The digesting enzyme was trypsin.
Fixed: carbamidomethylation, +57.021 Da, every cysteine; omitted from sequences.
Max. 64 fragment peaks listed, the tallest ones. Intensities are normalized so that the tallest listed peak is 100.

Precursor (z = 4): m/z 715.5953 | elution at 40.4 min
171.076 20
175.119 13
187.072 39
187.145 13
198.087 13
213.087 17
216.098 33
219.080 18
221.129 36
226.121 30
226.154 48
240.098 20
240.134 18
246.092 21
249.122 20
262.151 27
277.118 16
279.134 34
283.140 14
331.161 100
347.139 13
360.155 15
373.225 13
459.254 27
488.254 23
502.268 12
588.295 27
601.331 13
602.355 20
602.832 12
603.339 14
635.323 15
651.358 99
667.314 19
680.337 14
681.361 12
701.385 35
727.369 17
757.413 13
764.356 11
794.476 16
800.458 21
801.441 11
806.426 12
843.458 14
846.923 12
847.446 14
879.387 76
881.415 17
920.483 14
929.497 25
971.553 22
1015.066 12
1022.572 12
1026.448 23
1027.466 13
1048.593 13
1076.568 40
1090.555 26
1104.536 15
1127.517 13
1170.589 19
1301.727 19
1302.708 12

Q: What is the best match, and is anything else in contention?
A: ADMNTFPDFKFEDPKFEVIEKPQS
Estimated confidence: 99%
Not ruled out: none close

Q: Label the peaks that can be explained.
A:
187.072  b(2)
213.087  internal PD
216.098  y(2)-H2O
221.129  y(4)-H2O^2
226.121  internal PQ
226.154  internal PK
246.092  internal MN
249.122  internal TF
277.118  internal FE
331.161  y(3)
347.139  internal MNT
360.155  internal FPD
373.225  internal PKF
459.254  y(4)
488.254  internal PDFK
502.268  internal PKFE
588.295  y(5)
601.331  internal PKFEV
602.832  y(10)^2
603.339  y(10)^2 13C
635.323  internal PDFKF
651.358  y(11)^2
701.385  y(6)
727.369  y(18)^3
800.458  y(7)
846.923  y(14)^2
929.497  y(8)
1076.568  y(9)
1090.555  y(18)^2
1127.517  b(19)-H2O^2
1301.727  y(11)

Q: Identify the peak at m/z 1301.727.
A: The ion at m/z 1301.727 is y(11), corresponding to the last 11 residues (PKFEVIEKPQS), charge 1+.